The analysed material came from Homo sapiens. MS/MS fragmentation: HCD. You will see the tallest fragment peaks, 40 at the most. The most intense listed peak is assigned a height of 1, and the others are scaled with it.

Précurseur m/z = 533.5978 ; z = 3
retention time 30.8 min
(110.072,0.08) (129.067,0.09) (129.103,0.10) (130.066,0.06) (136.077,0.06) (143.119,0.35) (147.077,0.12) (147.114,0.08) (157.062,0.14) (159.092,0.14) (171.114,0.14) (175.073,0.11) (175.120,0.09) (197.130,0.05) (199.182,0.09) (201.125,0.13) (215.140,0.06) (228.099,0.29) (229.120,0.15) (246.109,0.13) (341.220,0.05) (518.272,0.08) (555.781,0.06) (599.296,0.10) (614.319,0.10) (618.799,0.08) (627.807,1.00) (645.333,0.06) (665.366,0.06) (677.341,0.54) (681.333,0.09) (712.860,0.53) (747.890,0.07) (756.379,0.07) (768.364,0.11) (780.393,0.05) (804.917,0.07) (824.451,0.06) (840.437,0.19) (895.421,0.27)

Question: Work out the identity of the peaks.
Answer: 175.12: y1 +R | 555.78: y8^2 | 599.30: y9^2 +S | 627.81: y10^2 +G | 677.34: y11^2 +V | 712.86: y12^2 +A | 756.38: y13^2 +S | 175.07: b2 +SS | 246.11: b3 +A | 618.80: y10-H2O^2 | 157.06: b2-H2O | 228.10: b3-H2O | 147.08: a2 | 143.12: internal AV-CO | 171.11: internal AV | 136.08: Y immonium | 159.09: W immonium

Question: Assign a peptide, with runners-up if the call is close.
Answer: SSAVGSWSYSQQRR 99%

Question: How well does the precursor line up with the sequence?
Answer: Since the calculated m/z is 533.5938, the error works out to +7.4 ppm.